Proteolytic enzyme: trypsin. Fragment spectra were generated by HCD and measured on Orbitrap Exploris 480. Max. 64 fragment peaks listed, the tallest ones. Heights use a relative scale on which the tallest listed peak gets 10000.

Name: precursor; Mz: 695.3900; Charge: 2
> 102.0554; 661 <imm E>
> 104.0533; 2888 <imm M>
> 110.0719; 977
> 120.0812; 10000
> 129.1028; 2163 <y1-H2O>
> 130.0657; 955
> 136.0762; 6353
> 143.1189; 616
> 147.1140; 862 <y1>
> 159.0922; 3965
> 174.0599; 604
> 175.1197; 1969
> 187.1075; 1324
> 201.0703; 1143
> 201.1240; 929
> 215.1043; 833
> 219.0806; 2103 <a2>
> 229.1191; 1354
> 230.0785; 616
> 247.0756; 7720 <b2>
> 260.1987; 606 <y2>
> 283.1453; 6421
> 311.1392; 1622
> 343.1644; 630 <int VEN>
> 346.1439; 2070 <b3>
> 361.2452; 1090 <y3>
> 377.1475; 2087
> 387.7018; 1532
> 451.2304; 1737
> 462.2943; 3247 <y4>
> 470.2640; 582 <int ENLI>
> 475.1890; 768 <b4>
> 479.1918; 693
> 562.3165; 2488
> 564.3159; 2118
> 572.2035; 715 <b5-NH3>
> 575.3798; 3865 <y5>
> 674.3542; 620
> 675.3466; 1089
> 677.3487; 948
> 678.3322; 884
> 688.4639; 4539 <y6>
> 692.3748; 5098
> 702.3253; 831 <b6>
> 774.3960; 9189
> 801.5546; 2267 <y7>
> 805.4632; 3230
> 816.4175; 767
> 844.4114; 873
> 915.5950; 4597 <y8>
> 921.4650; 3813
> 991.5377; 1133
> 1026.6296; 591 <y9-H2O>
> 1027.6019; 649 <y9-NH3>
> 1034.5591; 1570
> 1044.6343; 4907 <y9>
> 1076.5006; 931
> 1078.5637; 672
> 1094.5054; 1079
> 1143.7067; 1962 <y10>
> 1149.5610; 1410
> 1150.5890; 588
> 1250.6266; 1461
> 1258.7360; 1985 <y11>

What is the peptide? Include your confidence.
{"MDVENLIITTLK": "99%"}
Further peaks fit a co-eluting peptide: VDDGKITDYSWLQIFER [z=3] - y1 175.12, b2 215.10, y3 451.23, y4 564.32, y5 692.37, y6 805.46, b8 844.41, y7 991.54, b10 1094.51